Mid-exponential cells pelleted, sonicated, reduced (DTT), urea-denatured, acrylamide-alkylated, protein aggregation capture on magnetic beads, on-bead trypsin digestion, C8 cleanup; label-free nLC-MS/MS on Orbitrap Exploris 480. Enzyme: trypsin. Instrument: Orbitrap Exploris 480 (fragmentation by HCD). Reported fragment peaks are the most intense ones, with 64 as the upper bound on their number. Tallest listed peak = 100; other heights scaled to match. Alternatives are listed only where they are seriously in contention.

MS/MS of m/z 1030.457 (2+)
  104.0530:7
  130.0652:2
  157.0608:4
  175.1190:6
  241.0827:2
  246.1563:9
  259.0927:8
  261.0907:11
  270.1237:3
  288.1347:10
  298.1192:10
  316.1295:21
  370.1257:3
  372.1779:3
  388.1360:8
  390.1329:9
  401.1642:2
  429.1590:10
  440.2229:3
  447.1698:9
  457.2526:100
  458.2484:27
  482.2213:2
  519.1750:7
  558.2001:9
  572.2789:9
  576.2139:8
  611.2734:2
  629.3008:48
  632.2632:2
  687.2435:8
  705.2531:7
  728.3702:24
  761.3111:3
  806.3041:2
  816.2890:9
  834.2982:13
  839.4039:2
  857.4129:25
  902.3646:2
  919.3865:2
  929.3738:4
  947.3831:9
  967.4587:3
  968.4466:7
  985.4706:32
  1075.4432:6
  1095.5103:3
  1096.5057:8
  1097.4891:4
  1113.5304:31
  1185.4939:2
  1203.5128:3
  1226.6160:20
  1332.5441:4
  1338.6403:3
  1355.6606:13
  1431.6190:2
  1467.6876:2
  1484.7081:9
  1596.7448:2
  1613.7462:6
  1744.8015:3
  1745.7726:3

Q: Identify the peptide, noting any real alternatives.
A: {"EWMEEELQQEVGDPNAR": "99%"}

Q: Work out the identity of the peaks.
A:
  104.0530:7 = imm(M)
  130.0652:2 = none
  157.0608:4 = none
  175.1190:6 = y1
  241.0827:2 = internal-EE-H2O
  246.1563:9 = y2
  259.0927:8 = internal-EE
  261.0907:11 = internal-ME
  270.1237:3 = none
  288.1347:10 = a2
  298.1192:10 = b2-H2O
  316.1295:21 = b2
  370.1257:3 = internal-EEE-H2O
  372.1779:3 = internal-EEL
  388.1360:8 = internal-EEE
  390.1329:9 = internal-MEE
  401.1642:2 = internal-EVGD
  429.1590:10 = b3-H2O
  440.2229:3 = y4-NH3
  447.1698:9 = b3
  457.2526:100 = y4
  458.2484:27 = none
  482.2213:2 = none
  519.1750:7 = internal-MEEE
  558.2001:9 = b4-H2O
  572.2789:9 = y5
  576.2139:8 = b4
  611.2734:2 = none
  629.3008:48 = y6
  632.2632:2 = none
  687.2435:8 = b5-H2O
  705.2531:7 = b5
  728.3702:24 = y7
  761.3111:3 = none
  806.3041:2 = a6
  816.2890:9 = b6-H2O
  834.2982:13 = b6
  839.4039:2 = y8-H2O
  857.4129:25 = y8
  902.3646:2 = none
  919.3865:2 = a7
  929.3738:4 = b7-H2O
  947.3831:9 = b7
  967.4587:3 = y9-H2O
  968.4466:7 = y9-NH3
  985.4706:32 = y9
  1075.4432:6 = b8
  1095.5103:3 = y10-H2O
  1096.5057:8 = y10-NH3
  1097.4891:4 = none
  1113.5304:31 = y10
  1185.4939:2 = b9-H2O
  1203.5128:3 = none
  1226.6160:20 = y11
  1332.5441:4 = b10
  1338.6403:3 = y12-NH3
  1355.6606:13 = y12
  1431.6190:2 = b11
  1467.6876:2 = none
  1484.7081:9 = y13
  1596.7448:2 = none
  1613.7462:6 = y14
  1744.8015:3 = none
  1745.7726:3 = none

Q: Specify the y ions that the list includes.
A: y1, y2, y4, y5, y6, y7, y8, y9, y10, y11, y12, y13 and y14.